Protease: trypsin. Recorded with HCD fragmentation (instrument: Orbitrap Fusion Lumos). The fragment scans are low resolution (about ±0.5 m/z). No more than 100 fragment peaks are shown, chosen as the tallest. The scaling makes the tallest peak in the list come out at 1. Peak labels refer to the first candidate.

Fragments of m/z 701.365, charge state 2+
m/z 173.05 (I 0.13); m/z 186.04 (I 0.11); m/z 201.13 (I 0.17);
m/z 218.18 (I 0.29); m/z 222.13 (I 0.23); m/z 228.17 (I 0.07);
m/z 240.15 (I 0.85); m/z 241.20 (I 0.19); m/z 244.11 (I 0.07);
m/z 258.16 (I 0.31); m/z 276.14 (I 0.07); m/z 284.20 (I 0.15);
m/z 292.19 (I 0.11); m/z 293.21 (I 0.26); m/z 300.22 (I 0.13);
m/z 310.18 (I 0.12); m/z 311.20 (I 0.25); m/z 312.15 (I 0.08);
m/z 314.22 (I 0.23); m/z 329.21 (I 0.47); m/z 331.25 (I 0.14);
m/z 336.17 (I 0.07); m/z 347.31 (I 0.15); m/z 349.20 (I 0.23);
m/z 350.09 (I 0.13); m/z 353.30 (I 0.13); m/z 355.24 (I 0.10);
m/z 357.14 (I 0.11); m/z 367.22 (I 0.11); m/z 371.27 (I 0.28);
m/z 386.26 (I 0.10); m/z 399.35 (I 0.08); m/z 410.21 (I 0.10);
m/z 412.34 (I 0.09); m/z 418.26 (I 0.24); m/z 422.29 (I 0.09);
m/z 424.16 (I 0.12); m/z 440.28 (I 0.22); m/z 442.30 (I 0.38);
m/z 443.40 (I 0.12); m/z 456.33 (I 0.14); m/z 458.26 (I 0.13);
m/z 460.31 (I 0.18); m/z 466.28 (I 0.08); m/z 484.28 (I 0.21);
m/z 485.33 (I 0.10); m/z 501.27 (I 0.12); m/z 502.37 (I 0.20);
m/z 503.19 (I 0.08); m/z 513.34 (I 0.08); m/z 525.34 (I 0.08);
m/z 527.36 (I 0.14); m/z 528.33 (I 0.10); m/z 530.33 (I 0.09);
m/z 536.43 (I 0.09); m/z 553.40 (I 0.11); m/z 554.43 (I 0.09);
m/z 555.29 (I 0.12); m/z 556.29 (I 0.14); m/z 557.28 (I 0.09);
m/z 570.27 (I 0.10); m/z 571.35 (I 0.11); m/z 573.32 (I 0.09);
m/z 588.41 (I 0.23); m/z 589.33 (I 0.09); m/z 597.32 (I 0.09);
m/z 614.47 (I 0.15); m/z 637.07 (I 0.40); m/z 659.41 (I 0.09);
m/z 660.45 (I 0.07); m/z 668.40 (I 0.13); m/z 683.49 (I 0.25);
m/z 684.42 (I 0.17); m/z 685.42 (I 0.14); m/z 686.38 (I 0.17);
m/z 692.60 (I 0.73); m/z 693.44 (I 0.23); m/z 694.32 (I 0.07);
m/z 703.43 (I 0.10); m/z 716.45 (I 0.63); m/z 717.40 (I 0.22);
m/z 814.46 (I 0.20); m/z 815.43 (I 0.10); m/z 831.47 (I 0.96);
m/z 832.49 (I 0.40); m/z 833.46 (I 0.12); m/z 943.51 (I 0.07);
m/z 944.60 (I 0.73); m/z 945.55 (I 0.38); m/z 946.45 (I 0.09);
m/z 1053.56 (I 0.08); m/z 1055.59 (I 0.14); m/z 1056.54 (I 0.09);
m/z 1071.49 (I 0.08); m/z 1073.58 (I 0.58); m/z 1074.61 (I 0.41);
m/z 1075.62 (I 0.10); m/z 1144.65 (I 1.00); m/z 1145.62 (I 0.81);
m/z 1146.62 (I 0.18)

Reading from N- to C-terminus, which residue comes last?
Lysine (K)

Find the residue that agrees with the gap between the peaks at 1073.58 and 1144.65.
The separation is 71.07, consistent with alanine (A) at residue mass 71.04.

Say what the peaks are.
218.18,y2 +AK
331.25,y3 +L
460.31,y4 +E
588.41,y5 +Q
659.41,y6 +A
716.45,y7 +G
831.47,y8 +D
944.60,y9 +L
1073.58,y10 +E
1144.65,y11 +A
637.07,y12++ +K
258.16,b2 +EK
329.21,b3 +A
458.26,b4 +E
571.35,b5 +L
686.38,b6 +D
814.46,b8 +GA
1071.49,b10 +QE
201.13,y2-NH3
314.22,y3-NH3
442.30,y4-H2O
1055.59,y10-H2O
240.15,b2-H2O
311.20,b3-H2O
440.28,b4-H2O
553.40,b5-H2O
668.40,b6-H2O
1053.56,b10-H2O
692.60,parent-H2O++
443.40,y4-H2O isotope
589.33,y5 isotope
717.40,y7 isotope
815.43,b8 isotope
832.49,y8 isotope
945.55,y9 isotope
1074.61,y10 isotope
1145.62,y11 isotope

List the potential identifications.
EKAELDGAQELAK
How sure: 99%
Also possible: n/a

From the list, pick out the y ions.
y2, y3, y4, y5, y6, y7, y8, y9, y10, y11 and y12.

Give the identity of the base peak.
m/z 1144.65 is y11: the last 11 residues (AELDGAQELAK), charge 1+.

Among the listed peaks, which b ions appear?
b2, b3, b4, b5, b6, b8 and b10.

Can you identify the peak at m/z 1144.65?
Ion: y11. m/z: 1144.65. Corresponds to the last 11 residues (AELDGAQELAK), charge 1+.